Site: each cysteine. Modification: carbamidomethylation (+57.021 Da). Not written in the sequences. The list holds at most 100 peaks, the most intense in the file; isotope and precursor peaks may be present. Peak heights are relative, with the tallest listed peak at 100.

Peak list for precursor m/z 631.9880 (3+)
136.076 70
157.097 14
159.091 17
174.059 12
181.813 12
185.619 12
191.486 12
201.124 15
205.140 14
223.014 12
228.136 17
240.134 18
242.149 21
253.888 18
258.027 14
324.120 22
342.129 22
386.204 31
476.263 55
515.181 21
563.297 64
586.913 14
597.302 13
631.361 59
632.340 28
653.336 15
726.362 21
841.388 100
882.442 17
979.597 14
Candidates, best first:
* GVAIWNADLLDYSGLMR | 90%
Modified residues: none
Calculated monoisotopic mass: 1892.9455 Da
Backbone bonds with an ion: 6 of 16
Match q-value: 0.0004
Protein: GH18 domain-containing protein (NEMVEDRAFT_v1g171613, A7SKK4)
Organism: Nematostella vectensis
Assignments:
841.388  y7
136.076  immonium Y
563.297  y5
476.263  y4
726.362  y6
228.136  b3
159.091  immonium W
157.097  b2

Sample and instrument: Biological source: Nematostella vectensis. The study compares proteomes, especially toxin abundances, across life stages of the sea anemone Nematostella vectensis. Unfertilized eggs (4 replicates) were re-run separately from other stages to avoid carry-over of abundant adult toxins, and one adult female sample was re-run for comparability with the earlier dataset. The protein sample was treated with trypsin for digestion. Mass spectrometer used: Q Exactive. Fragment peaks have been charge-reduced to 1+ wherever their charge could be determined.